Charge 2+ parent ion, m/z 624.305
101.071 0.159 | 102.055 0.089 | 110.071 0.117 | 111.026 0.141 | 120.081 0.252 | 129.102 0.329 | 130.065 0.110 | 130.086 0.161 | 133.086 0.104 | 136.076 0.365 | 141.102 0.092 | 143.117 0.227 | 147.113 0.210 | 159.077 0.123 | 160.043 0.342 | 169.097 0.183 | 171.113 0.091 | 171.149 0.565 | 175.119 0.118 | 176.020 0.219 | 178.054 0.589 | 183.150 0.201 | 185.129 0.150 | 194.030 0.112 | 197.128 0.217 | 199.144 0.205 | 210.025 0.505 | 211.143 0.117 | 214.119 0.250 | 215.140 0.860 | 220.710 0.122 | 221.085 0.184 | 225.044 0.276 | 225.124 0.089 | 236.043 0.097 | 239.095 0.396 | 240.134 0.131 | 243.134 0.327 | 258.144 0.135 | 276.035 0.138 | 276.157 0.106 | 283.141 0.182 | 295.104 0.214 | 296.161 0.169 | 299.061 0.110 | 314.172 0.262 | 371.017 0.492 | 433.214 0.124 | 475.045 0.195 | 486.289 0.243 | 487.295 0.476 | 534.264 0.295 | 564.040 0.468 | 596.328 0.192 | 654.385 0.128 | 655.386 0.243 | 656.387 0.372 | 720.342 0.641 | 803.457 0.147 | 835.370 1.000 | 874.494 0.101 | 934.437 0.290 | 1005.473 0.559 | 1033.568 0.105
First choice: EIAVDWTSNGR
Confidence: confident
Chemical formula: C53H82N16O19
Monoisotopic mass: 1246.5942 Da
Intensity explained: 30%
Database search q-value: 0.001
Measured neutral mass: 1246.595 Da
Termini: one end was not made by the enzyme
Interpreted peaks: y1 175.119, y4 433.214, y5 534.264, y6 720.342, y7 835.370, y8 934.437, y9 1005.473, b2 243.134, b3 314.172, b2-H2O 225.124, b3-H2O 296.161, a1 102.055, a2 215.140

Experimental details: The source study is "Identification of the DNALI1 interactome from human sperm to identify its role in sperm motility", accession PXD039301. Sample origin: Homo sapiens. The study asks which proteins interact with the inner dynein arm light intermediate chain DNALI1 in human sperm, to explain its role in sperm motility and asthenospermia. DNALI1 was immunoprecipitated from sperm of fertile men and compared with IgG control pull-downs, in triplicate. Recorded for this sample: material: sperm; treatment: IgG control immunoprecipitation; extract: immunoprecipitate, in-gel digest. The proteins were cleaved with trypsin. Data acquired on Orbitrap Fusion. The peak lists were processed by MaxQuant, which moves fragments of known charge to their 1+ m/z.